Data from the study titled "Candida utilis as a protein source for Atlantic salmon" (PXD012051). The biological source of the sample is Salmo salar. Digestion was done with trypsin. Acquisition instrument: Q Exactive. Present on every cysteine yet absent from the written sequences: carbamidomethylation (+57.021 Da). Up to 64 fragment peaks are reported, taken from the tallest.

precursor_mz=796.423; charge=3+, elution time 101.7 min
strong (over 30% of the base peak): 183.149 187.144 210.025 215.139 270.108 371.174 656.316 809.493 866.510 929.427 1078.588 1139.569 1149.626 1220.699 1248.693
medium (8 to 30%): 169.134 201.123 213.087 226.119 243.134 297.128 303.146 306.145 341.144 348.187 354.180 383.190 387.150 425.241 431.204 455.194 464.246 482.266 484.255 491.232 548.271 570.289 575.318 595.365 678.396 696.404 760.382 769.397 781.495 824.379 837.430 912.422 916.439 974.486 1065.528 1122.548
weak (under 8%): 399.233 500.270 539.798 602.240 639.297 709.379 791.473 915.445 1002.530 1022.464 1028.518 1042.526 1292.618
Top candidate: LREPVTLGPDAVPICLPQQHF - confident, 99%
Modifications: only the fixed ones
Elemental formula: C108H171N29O30S
Matched intensity: 72%
Backbone bonds with an ion: 13 of 20
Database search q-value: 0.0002
Source protein: Coagulation factor VIIi (f7i, A0ABM3D8P3)
Protein positions: 282-302
Taxon: Salmo salar
Neutral mass: 2386.247 Da
Termini: one end was not made by the enzyme
Order taken from the database: L1-E3, P4-T6, P9-D10, P17-Q18, H20-F21
Fragment matches: internal TL-CO (187.144); internal VT (201.123); internal PD (213.087); internal TL (215.139); internal PQ (226.119); internal GPD (270.108); y2 (303.146); internal GPDA (341.144); internal PQQ (354.180); internal PIC (371.174); internal LGPD (383.190); b3 (399.233); b8-NH3²⁺ (425.241); y3 (431.204); b10²⁺ (539.798); y9²⁺ (570.289); b11²⁺ (575.318); y5-NH3 (639.297); y5 (656.316); b6-H2O (678.396); b6 (696.404); y6 (769.397); a7 (781.495); b7-H2O (791.473); b7 (809.493); y15-H2O²⁺ (837.430); b8 (866.510); y7 (929.427); y8 (1042.526); b10 (1078.588); y9-NH3 (1122.548); y9 (1139.569); b11 (1149.626); a12 (1220.699); b12 (1248.693)